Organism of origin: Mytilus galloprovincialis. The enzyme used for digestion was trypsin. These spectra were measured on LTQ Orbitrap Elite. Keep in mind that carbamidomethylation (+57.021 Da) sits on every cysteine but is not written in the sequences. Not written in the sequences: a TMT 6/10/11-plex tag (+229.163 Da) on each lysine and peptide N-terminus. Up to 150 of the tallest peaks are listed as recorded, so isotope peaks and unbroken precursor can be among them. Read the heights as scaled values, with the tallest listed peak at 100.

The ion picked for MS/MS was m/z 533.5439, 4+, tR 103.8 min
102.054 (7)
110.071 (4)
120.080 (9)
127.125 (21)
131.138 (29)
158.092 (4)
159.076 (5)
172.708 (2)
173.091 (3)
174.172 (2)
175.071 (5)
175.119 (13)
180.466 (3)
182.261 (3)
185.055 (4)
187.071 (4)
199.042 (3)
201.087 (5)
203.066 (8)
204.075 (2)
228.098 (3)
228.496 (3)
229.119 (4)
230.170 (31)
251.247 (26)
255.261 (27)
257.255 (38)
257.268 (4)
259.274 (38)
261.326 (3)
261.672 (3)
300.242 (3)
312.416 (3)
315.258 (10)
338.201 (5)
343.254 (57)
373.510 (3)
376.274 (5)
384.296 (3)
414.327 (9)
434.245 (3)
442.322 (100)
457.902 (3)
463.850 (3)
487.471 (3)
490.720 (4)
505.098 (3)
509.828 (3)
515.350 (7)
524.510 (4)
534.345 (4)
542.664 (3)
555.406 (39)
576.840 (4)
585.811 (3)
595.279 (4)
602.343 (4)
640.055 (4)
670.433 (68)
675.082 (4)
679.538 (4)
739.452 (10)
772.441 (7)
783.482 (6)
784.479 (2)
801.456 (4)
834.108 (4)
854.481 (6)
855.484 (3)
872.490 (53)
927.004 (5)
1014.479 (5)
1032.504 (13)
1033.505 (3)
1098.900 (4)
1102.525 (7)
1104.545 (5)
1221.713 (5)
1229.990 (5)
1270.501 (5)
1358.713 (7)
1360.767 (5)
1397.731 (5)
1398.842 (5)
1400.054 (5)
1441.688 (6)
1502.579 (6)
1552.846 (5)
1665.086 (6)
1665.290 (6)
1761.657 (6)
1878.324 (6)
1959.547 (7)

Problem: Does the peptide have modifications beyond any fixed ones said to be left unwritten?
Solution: No modifications to list.

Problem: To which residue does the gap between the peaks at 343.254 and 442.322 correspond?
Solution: gap=99.068; residue=valine (V); residue mass=99.068

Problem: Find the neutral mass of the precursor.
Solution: A neutral mass of 2130.146 Da follows from (m/z − 1.00728) × 4.

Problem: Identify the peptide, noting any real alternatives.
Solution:
  LVLDSDAEEFGGHKR - 0.99

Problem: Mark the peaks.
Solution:
b2	442.322
b4	670.433
b1	343.254
b6	872.490
b3	555.406
cleaved tag	230.170
reporter ion	131.138
reporter ion	127.125
y1	175.119
b5-H2O	739.452
a1	315.258
a2	414.327
imm. F	120.080
DS internal	203.066
imm. E	102.054
y2-NH3	515.350
b6-H2O	854.481
y5	783.482
AE internal	201.087
DS-CO internal	175.071
DA-CO internal	159.076
y1-NH3	158.092
DA internal	187.071
LD internal	229.119
imm. H	110.071
DS-H2O internal	185.055
y8-H2O++	585.811
AE-CO internal	173.091
b6-H2O isotope	855.484
y5 isotope	784.479

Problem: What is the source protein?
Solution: 1,4-alpha-glucan branching enzyme (MGAL_10B007145, A0A8B6FC58), residues 6 to 20.

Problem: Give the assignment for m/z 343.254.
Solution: The ion b1 gives the peak at m/z 343.254; it corresponds to the first residue (L), charge 1+.

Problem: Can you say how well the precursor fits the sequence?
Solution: Expected m/z 533.5442; deviation -0.5 ppm.

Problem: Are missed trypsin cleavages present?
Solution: 1, on the C-terminal side of K14.